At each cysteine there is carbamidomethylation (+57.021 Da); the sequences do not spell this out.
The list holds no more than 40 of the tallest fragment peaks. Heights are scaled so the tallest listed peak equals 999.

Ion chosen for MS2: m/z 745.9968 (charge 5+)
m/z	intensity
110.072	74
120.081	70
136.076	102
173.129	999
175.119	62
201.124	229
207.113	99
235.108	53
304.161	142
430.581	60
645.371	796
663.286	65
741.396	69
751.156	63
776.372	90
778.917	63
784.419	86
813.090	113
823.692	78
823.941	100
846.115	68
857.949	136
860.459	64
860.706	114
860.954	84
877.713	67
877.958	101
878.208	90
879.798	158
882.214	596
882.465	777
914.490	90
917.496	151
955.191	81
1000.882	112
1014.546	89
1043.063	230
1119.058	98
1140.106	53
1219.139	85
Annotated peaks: 175.12 y1 +R; 304.16 y2 +E; 645.37 y10++; 430.58 y10+++; 784.42 y12++ +YD; 857.95 y13++ +F; 914.49 y14++ +L; 1014.55 y16++ +SL; 1043.06 y17++ +G; 741.40 y18+++ +H; 1140.11 y19++ +G; 1219.14 y21++ +GT; 846.12 y22+++ +V; 879.80 y23+++ +T; 917.50 y24+++ +I; 955.19 y25+++ +I; 1000.88 y26+++ +H; 201.12 b2 +SL; 813.09 b22+++; 173.13 a2; 207.11 int SF-CO; 235.11 int SF; 110.07 imm H; 120.08 imm F; 136.08 imm Y
Likeliest peptide: SLSFYQHIITVGTGHGSLLFYDIRAQKFLEER [near certain, 99%]
Intensity explained: 63% | Backbone bonds with an ion: 17 of 31 | Protein: DDB1- and CUL4-associated factor 12-like protein 2 (DCAF12L2, Q5VW00) | Protein positions: 355-386 | Species: Homo sapiens | Order taken from the database: S1-L2, S3-Q6, G12-T13, S17-L18, Y21-D22, I23-E30

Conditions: The sample material stems from Homo sapiens. Protease: trypsin. Precursor fragmentation: HCD.